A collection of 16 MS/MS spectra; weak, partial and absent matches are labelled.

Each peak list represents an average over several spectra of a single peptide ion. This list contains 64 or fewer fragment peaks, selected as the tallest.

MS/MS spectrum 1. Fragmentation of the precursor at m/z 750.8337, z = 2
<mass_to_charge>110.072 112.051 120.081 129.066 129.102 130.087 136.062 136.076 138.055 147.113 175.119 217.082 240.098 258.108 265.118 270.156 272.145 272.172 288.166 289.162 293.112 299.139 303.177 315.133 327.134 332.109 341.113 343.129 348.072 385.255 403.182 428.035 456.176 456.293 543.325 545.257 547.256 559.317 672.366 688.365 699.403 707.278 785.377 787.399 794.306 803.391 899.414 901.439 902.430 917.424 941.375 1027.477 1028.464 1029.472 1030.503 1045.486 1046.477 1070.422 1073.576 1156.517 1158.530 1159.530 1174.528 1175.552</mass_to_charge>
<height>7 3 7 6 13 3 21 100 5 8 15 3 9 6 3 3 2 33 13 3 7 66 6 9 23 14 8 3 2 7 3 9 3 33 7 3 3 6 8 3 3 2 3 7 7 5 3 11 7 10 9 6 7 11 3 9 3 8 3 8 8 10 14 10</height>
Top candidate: YYEQND[Oxidation]ESALPR [99%]
Modifications: oxidation on D6 | Calculated mass: 1499.6529 Da | From protein: Dihydroxy-acid dehydratase (ilvD, P05791)
Annotated peaks: y1 (175.119); y2 (272.172); y3 (385.255); y4 (456.293); y5 (543.325); y6 (672.366); y7 (803.391); y8 (917.424); y9 (1045.486); y10 (1174.528); b2 (327.134); b3 (456.176); y7-H2O (785.377); y8-H2O (899.414); y9-H2O (1027.477); y9-NH3 (1028.464); y10-H2O (1156.517); a2 (299.139); internal-ES (217.082); internal-EQ-H2O (240.098); internal-EQ (258.108); internal-YE-CO (265.118); internal-YE (293.112); imm Y (136.076); y9 isotope (1046.477)

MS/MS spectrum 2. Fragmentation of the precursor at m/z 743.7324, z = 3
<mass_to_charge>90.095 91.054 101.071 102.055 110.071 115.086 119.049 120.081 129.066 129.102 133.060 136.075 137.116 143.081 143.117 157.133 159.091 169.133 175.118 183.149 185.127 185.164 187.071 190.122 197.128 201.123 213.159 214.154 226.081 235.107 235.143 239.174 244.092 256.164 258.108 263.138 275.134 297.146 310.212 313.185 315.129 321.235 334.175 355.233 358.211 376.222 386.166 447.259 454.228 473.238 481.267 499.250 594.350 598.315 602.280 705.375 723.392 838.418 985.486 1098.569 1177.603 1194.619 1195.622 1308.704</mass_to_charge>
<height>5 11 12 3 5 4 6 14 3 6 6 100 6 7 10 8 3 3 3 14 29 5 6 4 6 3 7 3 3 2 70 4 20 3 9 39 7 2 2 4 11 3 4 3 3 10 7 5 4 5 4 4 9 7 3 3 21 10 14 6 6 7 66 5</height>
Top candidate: YVLAVAADQLPLFDELC[Carbamidomethyl]K[Label:13C(6)15N(2)]R [60%]; another sequence or form [40%]
Annotated peaks: y1 (175.118); b2 (263.138); b3 (376.222); b4 (447.259); y3-NH3 (454.228); y11-NH3^2 (705.375); b3-H2O (358.211); a2 (235.143); internal-AAD (258.108); internal-AVAA (313.185); internal-ADQ (315.129); internal-LAVA (355.233); internal-AADQ (386.166); internal-PLFD (473.238); internal-PLFDE (602.280); imm Q (101.071); imm E (102.055); imm F (120.081); imm Y (136.075)

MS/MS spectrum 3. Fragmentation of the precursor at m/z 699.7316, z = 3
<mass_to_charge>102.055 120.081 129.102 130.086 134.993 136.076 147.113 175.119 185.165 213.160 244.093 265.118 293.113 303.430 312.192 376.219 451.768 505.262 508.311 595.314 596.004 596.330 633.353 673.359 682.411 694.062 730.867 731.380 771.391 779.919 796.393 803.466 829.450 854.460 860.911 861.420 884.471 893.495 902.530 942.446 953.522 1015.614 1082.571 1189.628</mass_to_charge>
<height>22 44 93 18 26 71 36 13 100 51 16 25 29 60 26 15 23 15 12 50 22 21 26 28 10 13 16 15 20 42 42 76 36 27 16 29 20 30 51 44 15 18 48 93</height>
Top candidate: [Formyl]-GIIKVGEEVEIVGIKETQK [99%]
Modifications: formylation on the N-terminus | Calculated mass: 2096.1729 Da
Annotated peaks: y1 (147.113); y3 (376.219); y4 (505.262); y5 (633.353); y7 (803.466); y8 (902.530); y8^2 (451.768); y9 (1015.614); y9^2 (508.311); y14^2 (779.919); y15^2 (829.450); y16^2 (893.495); y16^3 (596.004); b3 (312.192); b8 (854.460); b9 (953.522); b10 (1082.571); y1-H2O (129.102); y1-NH3 (130.086); prec-NH3^3 (694.062); imm E (102.055); y16^3 isotope (596.330)

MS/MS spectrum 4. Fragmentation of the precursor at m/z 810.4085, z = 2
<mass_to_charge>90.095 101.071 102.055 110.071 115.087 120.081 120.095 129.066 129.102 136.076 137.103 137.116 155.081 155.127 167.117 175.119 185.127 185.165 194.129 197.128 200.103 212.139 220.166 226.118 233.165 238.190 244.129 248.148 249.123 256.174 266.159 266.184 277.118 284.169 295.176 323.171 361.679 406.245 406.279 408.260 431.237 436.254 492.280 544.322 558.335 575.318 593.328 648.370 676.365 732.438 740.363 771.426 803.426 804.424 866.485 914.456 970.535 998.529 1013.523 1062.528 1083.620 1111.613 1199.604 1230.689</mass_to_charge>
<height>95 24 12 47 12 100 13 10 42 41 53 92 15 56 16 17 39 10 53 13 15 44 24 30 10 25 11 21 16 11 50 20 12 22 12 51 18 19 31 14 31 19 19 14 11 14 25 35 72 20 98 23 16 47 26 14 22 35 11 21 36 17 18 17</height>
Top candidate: R[Oxidation]VPETM[Oxidation]PPQLFEK[Oxidation] [60%]; another sequence or form [40%]
Annotated peaks: imm Q (101.071); imm E (102.055); imm F (120.081)

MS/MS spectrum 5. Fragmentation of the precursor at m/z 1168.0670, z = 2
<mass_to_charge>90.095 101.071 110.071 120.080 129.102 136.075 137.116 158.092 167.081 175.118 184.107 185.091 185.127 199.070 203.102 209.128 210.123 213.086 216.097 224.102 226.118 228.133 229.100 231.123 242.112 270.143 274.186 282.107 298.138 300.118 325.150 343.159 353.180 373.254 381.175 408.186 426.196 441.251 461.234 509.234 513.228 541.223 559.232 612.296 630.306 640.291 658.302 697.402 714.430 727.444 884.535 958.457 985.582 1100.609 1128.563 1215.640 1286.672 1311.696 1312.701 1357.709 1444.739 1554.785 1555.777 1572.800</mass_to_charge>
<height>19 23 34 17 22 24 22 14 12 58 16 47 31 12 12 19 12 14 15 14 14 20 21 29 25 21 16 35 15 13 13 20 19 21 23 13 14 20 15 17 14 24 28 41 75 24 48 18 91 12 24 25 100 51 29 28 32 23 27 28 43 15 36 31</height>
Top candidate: AS[Carbamidomethyl]TTMDVQSAADDTGLPMLVVR [99%]
Modifications: carbamidomethylation on S2 | Calculated mass: 2334.1195 Da | From protein: Outer membrane protein assembly factor BamC (bamC, P0A903)
Annotated peaks: y1 (175.118); y2 (274.186); y3 (373.254); y6 (714.430); y8 (884.535); y9 (985.582); y10 (1100.609); y11 (1215.640); y12 (1286.672); y13 (1357.709); y14 (1444.739); y15 (1572.800); b2 (216.097); y1-NH3 (158.092); y6-NH3 (697.402); y15-H2O (1554.785); y15-NH3 (1555.777); internal-DVQ (343.159); internal-PMLV (441.251); imm Q (101.071)

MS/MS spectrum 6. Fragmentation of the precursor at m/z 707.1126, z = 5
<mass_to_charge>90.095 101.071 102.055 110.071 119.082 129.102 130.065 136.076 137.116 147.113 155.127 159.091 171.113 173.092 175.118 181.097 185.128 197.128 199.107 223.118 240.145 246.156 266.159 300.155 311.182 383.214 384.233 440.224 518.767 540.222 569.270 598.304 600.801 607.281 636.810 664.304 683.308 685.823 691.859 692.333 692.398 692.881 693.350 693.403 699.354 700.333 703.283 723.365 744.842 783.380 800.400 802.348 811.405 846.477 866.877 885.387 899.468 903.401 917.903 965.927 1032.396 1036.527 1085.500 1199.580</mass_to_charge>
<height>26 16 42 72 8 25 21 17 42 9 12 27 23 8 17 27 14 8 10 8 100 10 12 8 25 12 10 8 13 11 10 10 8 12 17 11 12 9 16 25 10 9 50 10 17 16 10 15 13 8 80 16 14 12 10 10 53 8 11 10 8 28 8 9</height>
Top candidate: R[Label:13C(6)15N(4)]M[Oxidation]AEENKWTDNAEPTEDSSDYHVTTSQHAR [85%]; R[Label:13C(6)15N(4)]MAEENKW[Oxidation]TDNAEPTEDSSDYHVTTSQHAR [5%]
The peaks do not settle the modification site.
Modifications: a heavy SILAC label on R1 and oxidation on M2 | Calculated mass: 3530.5268 Da | From protein: Translation initiation factor IF-2 (infB, P0A705)
Annotated peaks (first sequence): y1 (175.118); y2 (246.156); y3 (383.214); y5 (598.304); y6 (699.354); y7 (800.400); y8 (899.468); y9 (1036.527); y9^2 (518.767); y10 (1199.580); y13^2 (744.842); y15^2 (866.877); y17^2 (965.927); y7-NH3 (783.380); imm Q (101.071); imm E (102.055); imm H (110.071); imm Y (136.076); imm W (159.091)

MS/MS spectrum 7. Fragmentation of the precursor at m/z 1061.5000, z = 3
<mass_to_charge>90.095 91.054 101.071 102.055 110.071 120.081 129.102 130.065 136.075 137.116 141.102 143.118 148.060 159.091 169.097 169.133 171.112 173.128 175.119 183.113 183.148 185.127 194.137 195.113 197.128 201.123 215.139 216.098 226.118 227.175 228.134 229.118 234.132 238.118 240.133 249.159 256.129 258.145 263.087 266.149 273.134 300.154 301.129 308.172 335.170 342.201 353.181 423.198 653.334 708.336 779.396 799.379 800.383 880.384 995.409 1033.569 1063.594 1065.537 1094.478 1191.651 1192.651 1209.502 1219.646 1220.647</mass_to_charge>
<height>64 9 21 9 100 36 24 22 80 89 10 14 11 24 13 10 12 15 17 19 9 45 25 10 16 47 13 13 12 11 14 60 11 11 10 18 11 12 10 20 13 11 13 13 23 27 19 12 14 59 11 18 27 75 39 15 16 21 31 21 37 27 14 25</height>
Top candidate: LDLYGK[Label:13C(6)15N(2)]VDGLHYFSDNKDVDGDQTYMR[Label:13C(6)15N(4)] [90%]
Modifications: a heavy SILAC label on K6 and a heavy SILAC label on R27 | Calculated mass: 3181.4781 Da | From protein: Outer membrane porin C (ompC, P06996)
Annotated peaks: y1 (185.127); y5 (708.336); y7 (880.384); y8 (995.409); y9 (1094.478); y10 (1209.502); b2 (229.118); b3 (342.201); b11 (1219.646); a2 (201.123); a11 (1191.651); internal-GL-CO (143.118); internal-GL (171.112); internal-GK[Label:13C(6)15N(2)] (194.137); internal-HY-CO (273.134); internal-HY (301.129); internal-GLH (308.172); internal-DGLH (423.198); imm Q (101.071); imm H (110.071); imm F (120.081); imm Y (136.075)

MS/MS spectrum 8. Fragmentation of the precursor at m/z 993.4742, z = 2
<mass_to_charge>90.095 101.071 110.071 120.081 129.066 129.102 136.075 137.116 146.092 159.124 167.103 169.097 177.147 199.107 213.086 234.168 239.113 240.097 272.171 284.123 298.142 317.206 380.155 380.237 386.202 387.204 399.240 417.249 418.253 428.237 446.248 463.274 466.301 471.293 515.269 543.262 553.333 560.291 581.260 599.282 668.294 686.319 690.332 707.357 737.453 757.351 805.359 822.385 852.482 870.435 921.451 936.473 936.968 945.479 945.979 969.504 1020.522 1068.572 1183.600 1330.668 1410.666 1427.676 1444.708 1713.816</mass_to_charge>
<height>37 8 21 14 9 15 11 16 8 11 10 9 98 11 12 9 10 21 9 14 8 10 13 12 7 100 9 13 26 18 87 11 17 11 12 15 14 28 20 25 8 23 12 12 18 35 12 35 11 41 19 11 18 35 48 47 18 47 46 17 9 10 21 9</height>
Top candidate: Q[Deamidated]QASLEEQNNDALSPAIR[Deamidated] [20%]; QQASLEEQNN[Deamidated]DALSPAIR[Deamidated] [15%]; QQASLEEQN[Deamidated]NDALSPAIR[Deamidated] [10%]; QQASLEEQ[Deamidated]NNDALSPAIR[Deamidated] [10%]; another sequence or form [45%]
The peaks do not settle the modification site.
Annotated peaks (first sequence): y2-NH3 (272.171); b2-H2O (240.097); imm Q (101.071)

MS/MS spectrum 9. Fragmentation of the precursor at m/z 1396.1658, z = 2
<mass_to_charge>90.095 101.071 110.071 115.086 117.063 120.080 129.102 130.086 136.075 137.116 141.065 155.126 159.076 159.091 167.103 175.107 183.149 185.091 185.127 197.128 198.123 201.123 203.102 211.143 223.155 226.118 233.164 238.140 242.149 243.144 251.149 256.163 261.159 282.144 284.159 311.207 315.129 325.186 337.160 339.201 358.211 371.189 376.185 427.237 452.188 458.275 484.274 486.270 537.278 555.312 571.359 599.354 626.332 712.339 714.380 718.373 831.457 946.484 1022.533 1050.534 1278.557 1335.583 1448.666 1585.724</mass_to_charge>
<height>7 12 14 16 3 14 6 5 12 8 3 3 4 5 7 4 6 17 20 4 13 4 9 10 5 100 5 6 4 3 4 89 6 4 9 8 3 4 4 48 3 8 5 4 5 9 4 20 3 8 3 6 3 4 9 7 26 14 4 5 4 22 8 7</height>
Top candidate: TTVPQIF[Deamidated]IDAQHIGGC[Carbamidomethyl]DDLYALDAR[Deamidated] [60%]; another sequence or form [40%]
Annotated peaks: b2 (203.102); y1-NH3 (159.076); b2-H2O (185.091); b3-H2O (284.159); a2 (175.107); imm Q (101.071); imm H (110.071); imm F (120.080); imm Y (136.075)

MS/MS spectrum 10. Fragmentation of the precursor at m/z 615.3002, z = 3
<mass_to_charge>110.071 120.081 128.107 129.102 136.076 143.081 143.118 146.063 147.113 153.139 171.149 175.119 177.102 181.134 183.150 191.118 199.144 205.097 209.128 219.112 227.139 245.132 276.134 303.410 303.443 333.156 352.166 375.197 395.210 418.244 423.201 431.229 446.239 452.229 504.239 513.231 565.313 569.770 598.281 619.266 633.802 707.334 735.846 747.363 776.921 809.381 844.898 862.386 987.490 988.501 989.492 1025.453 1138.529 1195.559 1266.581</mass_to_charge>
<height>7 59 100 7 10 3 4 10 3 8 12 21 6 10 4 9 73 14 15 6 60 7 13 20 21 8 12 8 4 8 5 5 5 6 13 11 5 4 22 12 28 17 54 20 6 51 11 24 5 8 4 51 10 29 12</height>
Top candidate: [Acetyl]-LAFGFAGIYDKDEAER [99%]
Modifications: acetylation on the N-terminus | Calculated mass: 1842.8788 Da
Annotated peaks: y1 (175.119); y3 (375.197); y4 (504.239); y5 (619.266); y6 (747.363); y7 (862.386); y8 (1025.453); y8^2 (513.231); y9 (1138.529); y9^2 (569.770); y10 (1195.559); y10^2 (598.281); y11 (1266.581); y11^2 (633.802); y12^2 (707.334); y13^2 (735.846); y14^2 (809.381); y15^2 (844.898); b2 (227.139); b4 (431.229); b2-H2O (209.128); a1 (128.107); a2 (199.144); internal-FG-CO (177.102); internal-AF-CO (191.118); internal-FG (205.097); internal-AF (219.112); internal-AFG (276.134); internal-GFAG (333.156); internal-FGF (352.166); internal-AFGF (423.201); imm F (120.081); imm Y (136.076)

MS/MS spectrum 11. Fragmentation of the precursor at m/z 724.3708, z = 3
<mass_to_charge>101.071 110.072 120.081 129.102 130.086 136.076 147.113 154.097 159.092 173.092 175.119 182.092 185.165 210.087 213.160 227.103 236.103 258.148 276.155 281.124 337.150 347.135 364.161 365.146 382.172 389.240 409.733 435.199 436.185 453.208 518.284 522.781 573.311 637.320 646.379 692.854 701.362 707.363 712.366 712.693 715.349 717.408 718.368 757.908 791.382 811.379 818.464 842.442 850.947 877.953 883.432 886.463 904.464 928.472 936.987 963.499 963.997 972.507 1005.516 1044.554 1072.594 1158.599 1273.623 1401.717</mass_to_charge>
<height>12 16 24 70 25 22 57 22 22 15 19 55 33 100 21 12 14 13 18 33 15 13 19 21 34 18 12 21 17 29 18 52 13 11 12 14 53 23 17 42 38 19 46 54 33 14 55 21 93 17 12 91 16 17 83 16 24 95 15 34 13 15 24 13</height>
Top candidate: [Acetyl]-ANATAWLKDNPETAKEIEK [99%]
Modifications: acetylation on the N-terminus | Calculated mass: 2170.0906 Da | From protein: Protein RecA (recA, P0A7G6)
Annotated peaks: y1 (147.113); y2 (276.155); y3 (389.240); y4 (518.284); y5 (646.379); y6 (717.408); y7 (818.464); y7^2 (409.733); y9 (1044.554); y9^2 (522.781); y10 (1158.599); y11 (1273.623); y11^2 (637.320); y12 (1401.717); y12^2 (701.362); y13^2 (757.908); y14^2 (850.947); y15^2 (886.463); y16^2 (936.987); y17^2 (972.507); y1-H2O (129.102); y1-NH3 (130.086); y2-H2O (258.148); y12-NH3^2 (692.854); y14-NH3^2 (842.442); y15-NH3^2 (877.953); y16-NH3^2 (928.472); y17-H2O^2 (963.499); y17-NH3^2 (963.997); b2-H2O (210.087); b3-H2O (281.124); b4-H2O (382.172); b5-H2O (453.208); b16-NH3^2 (883.432); prec-H2O^3 (718.368); internal-AT (173.092); internal-PE (227.103); imm W (159.092)

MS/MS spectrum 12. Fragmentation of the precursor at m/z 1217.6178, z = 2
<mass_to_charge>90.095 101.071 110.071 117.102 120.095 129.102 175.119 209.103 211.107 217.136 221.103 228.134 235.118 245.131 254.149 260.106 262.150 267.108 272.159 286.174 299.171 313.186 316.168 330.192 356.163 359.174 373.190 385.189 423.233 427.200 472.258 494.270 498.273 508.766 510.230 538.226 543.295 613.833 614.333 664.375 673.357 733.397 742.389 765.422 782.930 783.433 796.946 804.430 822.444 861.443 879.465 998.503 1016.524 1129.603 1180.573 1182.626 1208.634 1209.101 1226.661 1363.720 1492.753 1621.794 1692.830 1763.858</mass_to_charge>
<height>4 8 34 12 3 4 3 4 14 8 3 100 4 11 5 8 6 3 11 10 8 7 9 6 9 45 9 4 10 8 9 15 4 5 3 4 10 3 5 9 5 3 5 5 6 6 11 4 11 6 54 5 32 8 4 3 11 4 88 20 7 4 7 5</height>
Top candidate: VQMLAQAAEEHPLHGGTGIAHTR[Label:13C(6)15N(4)] [99%]
Modifications: a heavy SILAC label on R23 | Calculated mass: 2433.2211 Da | From protein: Glutamine--fructose-6-phosphate aminotransferase [isomerizing] (glmS, P17169)
Annotated peaks: y2 (286.174); y3 (423.233); y4 (494.270); y6 (664.375); y7 (765.422); y8 (822.444); y9 (879.465); y10 (1016.524); y11 (1129.603); y12 (1226.661); y12^2 (613.833); y13 (1363.720); y14 (1492.753); y15 (1621.794); y16 (1692.830); b2 (228.134); b3 (359.174); b4 (472.258); b5 (543.295); b7 (742.389); y8-H2O (804.430); y13-H2O^2 (673.357); b2-NH3 (211.107); prec-NH3^2 (1209.101); internal-AH (209.103); internal-ML-CO (217.136); internal-HP (235.118); internal-ML (245.131); internal-TGI-H2O (254.149); internal-QM (260.106); internal-EH (267.108); internal-TGI (272.159); internal-LAQ (313.186); internal-MLA (316.168); internal-QML (373.190); imm Q (101.071); imm H (110.071)

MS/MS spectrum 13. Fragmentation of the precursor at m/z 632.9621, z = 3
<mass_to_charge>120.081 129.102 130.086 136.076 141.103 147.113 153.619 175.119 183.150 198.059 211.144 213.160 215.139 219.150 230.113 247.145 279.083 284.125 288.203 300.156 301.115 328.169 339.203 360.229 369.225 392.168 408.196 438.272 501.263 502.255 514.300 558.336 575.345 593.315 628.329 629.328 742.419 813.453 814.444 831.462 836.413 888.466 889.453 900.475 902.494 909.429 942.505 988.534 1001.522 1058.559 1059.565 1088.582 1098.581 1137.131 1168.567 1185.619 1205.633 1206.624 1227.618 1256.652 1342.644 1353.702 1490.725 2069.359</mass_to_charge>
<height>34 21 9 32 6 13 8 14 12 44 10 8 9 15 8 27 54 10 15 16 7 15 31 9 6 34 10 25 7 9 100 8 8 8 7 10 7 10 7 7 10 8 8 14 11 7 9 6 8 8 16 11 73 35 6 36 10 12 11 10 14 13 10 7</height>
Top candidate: M[Oxidation]M[Oxidation]LFDEPTSALDPELR [90%]
Modifications: oxidation on M1 and oxidation on M2 | Calculated mass: 1895.8645 Da | From protein: Glutamine transport ATP-binding protein GlnQ (glnQ, P10346)
Annotated peaks: y1 (175.119); y2 (288.203); y4 (514.300); y5 (629.328); y6 (742.419); y7 (813.453); y8 (900.475); y9 (1001.522); y9^2 (501.263); y10 (1098.581); y11 (1227.618); y12 (1342.644); internal-ALD (300.156); internal-M[Oxidation]LF (408.196); imm F (120.081); y7 isotope (814.444)

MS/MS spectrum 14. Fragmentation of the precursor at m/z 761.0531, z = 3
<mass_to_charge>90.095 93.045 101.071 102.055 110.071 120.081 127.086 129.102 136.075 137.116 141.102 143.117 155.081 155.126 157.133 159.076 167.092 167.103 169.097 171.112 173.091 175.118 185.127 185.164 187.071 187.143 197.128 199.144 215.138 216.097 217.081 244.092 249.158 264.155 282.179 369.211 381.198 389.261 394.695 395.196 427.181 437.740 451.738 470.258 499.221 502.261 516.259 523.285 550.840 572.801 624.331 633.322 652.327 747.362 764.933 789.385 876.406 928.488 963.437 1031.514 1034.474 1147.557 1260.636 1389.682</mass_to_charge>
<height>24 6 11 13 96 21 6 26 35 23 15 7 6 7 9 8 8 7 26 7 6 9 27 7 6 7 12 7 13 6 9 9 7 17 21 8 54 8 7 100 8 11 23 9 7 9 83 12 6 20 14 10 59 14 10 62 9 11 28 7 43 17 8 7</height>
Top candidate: VRQEEHIELIASENYTSPR[Label:13C(6)15N(4)] [99%]
Modifications: a heavy SILAC label on R19 | Calculated mass: 2280.1374 Da | From protein: Serine hydroxymethyltransferase (glyA, P0A825)
Annotated peaks: y1 (185.127); y2 (282.179); y3 (369.211); y4 (470.258); y5 (633.322); y6 (747.362); y7 (876.406); y8 (963.437); y9 (1034.474); y10 (1147.557); y11 (1260.636); y12 (1389.682); b2-NH3^2 (120.081); imm Q (101.071); imm E (102.055); imm H (110.071); imm Y (136.075)

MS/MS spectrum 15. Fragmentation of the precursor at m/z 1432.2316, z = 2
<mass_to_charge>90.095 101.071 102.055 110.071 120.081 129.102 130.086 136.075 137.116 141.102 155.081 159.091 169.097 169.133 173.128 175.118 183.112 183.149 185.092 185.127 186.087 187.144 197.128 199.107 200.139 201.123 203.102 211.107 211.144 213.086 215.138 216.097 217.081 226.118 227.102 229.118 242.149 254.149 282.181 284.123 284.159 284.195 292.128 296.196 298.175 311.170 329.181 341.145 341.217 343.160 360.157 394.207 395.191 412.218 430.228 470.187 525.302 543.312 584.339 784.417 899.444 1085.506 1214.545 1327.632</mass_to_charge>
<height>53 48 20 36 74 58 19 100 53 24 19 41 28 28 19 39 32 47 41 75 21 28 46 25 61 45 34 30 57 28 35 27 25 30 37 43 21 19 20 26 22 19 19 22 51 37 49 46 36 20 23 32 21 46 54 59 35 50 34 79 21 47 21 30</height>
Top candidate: TTINLVPENEVLNVLEGEDAETNALR[Label:13C(6)15N(4)] [90%]
Modifications: a heavy SILAC label on R26 | Calculated mass: 2862.4486 Da | From protein: DNA topoisomerase 1 (topA, P06612)
Annotated peaks: y1 (185.127); y5 (584.339); y7 (784.417); y8 (899.444); y10 (1085.506); y11 (1214.545); y12 (1327.632); b2 (203.102); b4 (430.228); b5 (543.312); b2-H2O (185.092); b3-H2O (298.175); b4-H2O (412.218); b5-H2O (525.302); internal-TIN-H2O (311.170); internal-TIN (329.181); internal-PEN (341.145); internal-INL (341.217); internal-NEV (343.160); internal-PENE (470.187); imm E (102.055)

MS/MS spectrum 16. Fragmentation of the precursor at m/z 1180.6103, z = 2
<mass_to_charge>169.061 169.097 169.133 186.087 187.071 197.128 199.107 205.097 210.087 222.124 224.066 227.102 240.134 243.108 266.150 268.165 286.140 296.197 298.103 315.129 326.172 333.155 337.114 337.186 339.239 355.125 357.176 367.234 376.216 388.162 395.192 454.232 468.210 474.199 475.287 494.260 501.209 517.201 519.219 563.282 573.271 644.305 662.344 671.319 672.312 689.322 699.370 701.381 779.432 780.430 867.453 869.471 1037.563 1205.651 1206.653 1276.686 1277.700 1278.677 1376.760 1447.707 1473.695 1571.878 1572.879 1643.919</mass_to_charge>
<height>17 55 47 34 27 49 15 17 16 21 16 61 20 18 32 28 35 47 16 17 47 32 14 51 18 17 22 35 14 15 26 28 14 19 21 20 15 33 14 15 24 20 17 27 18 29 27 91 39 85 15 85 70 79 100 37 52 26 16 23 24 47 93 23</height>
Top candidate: [Succinyl]-FGQGEVAPVVAPAPAPAPEVQTK [90%]
Modifications: succinylation on the N-terminus | Calculated mass: 2359.2060 Da
Annotated peaks: y3 (376.216); y4 (475.287); y6 (701.381); y8 (869.471); y10 (1037.563); y12 (1205.651); y13 (1276.686); y16 (1571.878); internal-APA (240.134); internal-GQG (243.108); internal-PAP (266.150); internal-VAP (268.165); internal-GEV (286.140); internal-PVV (296.197); internal-QGE (315.129); internal-PEV (326.172); internal-APAP (337.186); internal-EVQ (357.176); internal-VAPV (367.234); internal-PAPE (395.192); internal-PEVQ (454.232); internal-PAPEV (494.260); internal-PAPAPE (563.282); y12 isotope (1206.653); y13 isotope (1277.700)

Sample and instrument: Derived from Escherichia coli. The method of fragmentation was HCD.